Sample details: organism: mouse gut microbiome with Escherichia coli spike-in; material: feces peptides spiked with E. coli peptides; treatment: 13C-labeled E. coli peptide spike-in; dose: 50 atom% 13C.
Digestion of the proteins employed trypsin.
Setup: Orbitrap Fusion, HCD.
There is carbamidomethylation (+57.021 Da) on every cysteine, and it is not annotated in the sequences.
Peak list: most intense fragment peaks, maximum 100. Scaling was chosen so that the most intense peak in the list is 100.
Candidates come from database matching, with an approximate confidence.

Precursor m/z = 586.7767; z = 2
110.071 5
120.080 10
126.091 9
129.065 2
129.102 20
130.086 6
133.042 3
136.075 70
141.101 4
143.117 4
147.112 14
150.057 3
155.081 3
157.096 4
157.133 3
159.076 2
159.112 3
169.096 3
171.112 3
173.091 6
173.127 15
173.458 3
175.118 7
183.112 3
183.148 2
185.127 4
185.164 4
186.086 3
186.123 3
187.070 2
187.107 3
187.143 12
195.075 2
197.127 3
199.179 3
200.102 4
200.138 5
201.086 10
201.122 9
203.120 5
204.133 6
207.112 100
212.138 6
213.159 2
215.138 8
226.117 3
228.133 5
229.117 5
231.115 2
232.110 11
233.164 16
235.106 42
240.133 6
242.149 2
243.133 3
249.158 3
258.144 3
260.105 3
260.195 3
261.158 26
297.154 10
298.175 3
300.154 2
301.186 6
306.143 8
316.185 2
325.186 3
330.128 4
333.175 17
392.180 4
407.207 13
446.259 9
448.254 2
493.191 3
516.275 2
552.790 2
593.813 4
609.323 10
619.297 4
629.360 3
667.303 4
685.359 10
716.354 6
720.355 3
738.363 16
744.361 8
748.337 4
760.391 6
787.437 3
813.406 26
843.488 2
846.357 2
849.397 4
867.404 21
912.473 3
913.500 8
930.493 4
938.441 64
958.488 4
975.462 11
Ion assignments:
m/z 147.112: y1
m/z 333.175: y3
m/z 446.259: y4
m/z 609.323: y5
m/z 738.363: y6
m/z 867.404: y7
m/z 938.441: y8
m/z 235.106: b2
m/z 306.143: b3
m/z 129.102: y1-H2O
m/z 130.086: y1-NH3
m/z 258.144: y2-H2O
m/z 720.355: y6-H2O
m/z 849.397: y7-H2O
m/z 207.112: a2
m/z 143.117: int LG-CO
m/z 159.076: int GE-CO
m/z 171.112: int LG
m/z 173.091: int AE-CO
m/z 187.070: int GE
m/z 201.086: int AE
m/z 300.154: int LGE
m/z 330.128: int AEE
m/z 493.191: int YAEE
m/z 136.075: imm Y
Call: AYAEEYLGEK
Confidence in the match: confident
Mods: none
Formula: C53H77N11O19
Bond coverage: 7 of 9
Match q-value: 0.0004
Observed mass: 1171.539 Da
Order not shown by the fragments: A1-Y2, G8-E9